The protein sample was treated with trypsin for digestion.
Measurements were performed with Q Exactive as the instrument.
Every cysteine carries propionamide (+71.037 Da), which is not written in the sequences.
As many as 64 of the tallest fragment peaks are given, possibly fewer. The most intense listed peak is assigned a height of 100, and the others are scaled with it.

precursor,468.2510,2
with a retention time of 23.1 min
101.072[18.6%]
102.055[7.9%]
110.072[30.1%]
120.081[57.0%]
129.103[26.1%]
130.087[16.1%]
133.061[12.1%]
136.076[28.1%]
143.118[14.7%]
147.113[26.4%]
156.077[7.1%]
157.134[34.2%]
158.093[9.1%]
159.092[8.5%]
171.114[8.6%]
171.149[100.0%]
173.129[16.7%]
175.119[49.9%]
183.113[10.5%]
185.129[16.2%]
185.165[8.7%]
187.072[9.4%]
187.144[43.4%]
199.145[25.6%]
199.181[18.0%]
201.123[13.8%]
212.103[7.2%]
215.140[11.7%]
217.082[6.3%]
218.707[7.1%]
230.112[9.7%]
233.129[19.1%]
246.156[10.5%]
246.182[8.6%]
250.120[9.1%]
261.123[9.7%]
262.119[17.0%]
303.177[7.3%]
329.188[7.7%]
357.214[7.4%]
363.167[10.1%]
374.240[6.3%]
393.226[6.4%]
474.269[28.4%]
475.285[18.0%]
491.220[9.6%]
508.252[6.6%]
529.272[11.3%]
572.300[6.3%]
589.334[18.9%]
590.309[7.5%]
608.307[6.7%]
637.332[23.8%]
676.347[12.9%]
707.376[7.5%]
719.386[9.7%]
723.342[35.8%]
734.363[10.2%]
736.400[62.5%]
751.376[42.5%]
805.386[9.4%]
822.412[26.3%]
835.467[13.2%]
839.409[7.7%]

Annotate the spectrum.
102.06 [imm E] | 136.08 [imm Y] | 157.13 [a2] | 158.09 [y1-NH3] | 175.12 [y1] | 185.13 [b2] | 474.27 [y4] | 637.33 [y5] | 751.38 [y6] | 805.39 [y7-NH3] | 822.41 [y7]

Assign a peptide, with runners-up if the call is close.
1. LANYGLER (almost certain)

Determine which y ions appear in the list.
y1, y4, y5, y6 and y7.

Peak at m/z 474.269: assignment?
The peak at m/z 474.269 is y4: the last 4 residues (GLER), charge 1+.

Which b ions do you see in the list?
b2.